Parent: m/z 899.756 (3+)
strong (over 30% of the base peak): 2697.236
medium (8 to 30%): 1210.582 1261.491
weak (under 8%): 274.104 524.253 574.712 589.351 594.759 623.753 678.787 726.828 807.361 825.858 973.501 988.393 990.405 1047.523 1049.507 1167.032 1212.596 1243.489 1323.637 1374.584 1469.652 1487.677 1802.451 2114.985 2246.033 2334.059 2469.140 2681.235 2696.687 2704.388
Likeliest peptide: LDHSEGSFDSADLIYGGDTQK[+57.0215]WAK (very weak, 35%); alternatively other (moderate, 65%)
Interpreted peaks:
2697.24  precursor+
1261.49  b12+
1210.58  y10+
1374.58  b13+
1487.68  b14+
1047.52  y9+
2469.14  y22+
678.79  b13-H2O++
825.86  b15++
589.35  y4+
1049.51  y19-H2O++
1243.49  b12-H2O+
988.39  b9+
1469.65  b14-H2O+
274.10  internal-SEG

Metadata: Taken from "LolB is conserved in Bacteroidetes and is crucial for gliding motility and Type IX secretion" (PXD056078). The biological material was derived from Flavobacterium johnsoniae. Membranes pelleted by ultracentrifugation, inner membrane solubilized with N-lauroylsarcosine; FASP trypsin digestion; nanoElute2 60 min gradient, C18 25 cm column; timsTOF Pro PASEF; PEAKS label-free quantification. Cleaved with trypsin. The measurements were made on timsTOF Pro.